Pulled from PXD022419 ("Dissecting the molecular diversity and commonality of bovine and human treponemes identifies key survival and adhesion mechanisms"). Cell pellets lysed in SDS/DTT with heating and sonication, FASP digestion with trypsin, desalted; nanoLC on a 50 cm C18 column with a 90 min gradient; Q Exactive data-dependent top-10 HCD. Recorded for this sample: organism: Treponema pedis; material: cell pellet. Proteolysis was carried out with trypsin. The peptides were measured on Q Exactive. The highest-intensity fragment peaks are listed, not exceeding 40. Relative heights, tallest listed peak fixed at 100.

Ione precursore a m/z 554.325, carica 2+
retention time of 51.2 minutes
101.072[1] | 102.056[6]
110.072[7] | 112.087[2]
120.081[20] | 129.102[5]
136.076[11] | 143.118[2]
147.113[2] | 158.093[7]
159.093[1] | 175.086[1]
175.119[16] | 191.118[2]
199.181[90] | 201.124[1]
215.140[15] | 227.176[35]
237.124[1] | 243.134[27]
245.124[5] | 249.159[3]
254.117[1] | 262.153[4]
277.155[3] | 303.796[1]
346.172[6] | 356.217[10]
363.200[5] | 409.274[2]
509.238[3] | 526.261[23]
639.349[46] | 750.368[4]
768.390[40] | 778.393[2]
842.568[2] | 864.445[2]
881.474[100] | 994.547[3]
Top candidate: LILELYTSR [0.99]
PTMs: none; Share of listed intensity explained: 88%; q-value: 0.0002; Observed mass: 1106.635 Da
Ions assigned: 175.119 y1; 262.153 y2; 363.200 y3; 526.261 y4; 639.349 y5; 768.390 y6; 881.474 y7; 227.176 b2; 158.093 y1-NH3; 245.124 y2-NH3; 346.172 y3-NH3; 509.238 y4-NH3; 864.445 y7-NH3; 199.181 a2; 215.140 int. LE-CO; 243.134 int. LE; 249.159 int. LY-CO; 277.155 int. LY; 356.217 int. ILE; 102.056 imm. E; 112.087 imm. R-NH3; 136.076 imm. Y